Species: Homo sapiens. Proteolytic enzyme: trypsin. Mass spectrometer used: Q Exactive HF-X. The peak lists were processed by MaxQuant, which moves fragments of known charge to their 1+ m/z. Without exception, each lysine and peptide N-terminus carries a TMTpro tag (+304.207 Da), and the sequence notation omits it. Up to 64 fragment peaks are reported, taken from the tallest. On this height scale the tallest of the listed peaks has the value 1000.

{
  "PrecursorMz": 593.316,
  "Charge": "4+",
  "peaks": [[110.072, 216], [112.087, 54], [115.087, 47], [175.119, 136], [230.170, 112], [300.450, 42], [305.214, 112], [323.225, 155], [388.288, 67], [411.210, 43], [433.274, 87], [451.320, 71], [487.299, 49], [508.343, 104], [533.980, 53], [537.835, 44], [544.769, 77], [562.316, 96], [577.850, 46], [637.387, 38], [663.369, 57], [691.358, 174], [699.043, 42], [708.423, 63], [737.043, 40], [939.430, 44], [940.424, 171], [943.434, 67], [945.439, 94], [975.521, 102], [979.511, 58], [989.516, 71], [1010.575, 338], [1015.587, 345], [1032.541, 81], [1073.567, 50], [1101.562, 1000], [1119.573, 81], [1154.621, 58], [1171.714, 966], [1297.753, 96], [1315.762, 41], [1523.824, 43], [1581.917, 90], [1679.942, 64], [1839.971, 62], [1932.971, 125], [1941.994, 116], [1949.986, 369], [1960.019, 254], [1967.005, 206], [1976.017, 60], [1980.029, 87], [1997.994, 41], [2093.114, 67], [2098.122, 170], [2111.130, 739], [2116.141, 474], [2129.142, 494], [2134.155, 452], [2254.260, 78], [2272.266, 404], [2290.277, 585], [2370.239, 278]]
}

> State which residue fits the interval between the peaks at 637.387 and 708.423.
The gap comes to 71.036. The residue that fits is alanine (A), residue mass 71.037.

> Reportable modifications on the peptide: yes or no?
Yes. Modification entry: phosphorylation on S7.

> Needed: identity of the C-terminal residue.
Lysine, i.e. K.

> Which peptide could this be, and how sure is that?
1. QEEQRGS(+79.97)PPLRAEGK - near certain, 99%

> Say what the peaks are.
R-NH3 immonium = 112.087; whole tag = 305.214; b1 = 433.274; y1 = 451.320; y2 = 508.343; y7++ = 537.835; b2 = 562.316; y8-NH3++ = 577.850; y3 = 637.387; a3 = 663.369; b3 = 691.358; y4 = 708.423; b5 = 975.521; b6 = 1032.541; b7-H3PO4 = 1101.562; y8 = 1171.714; y10-H3PO4 = 1297.753; y12-H3PO4 = 1581.917; precursor = 2370.239

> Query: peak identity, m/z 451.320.
The ion y1 gives the peak at m/z 451.320; it corresponds to the last residue (K), charge 1+.

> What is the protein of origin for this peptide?
Ganglioside-induced differentiation-associated protein 1 (GDAP1, Q8TB36), residues 5 to 19.

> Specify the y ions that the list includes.
y1, y2, y3, y4, y7 and y8.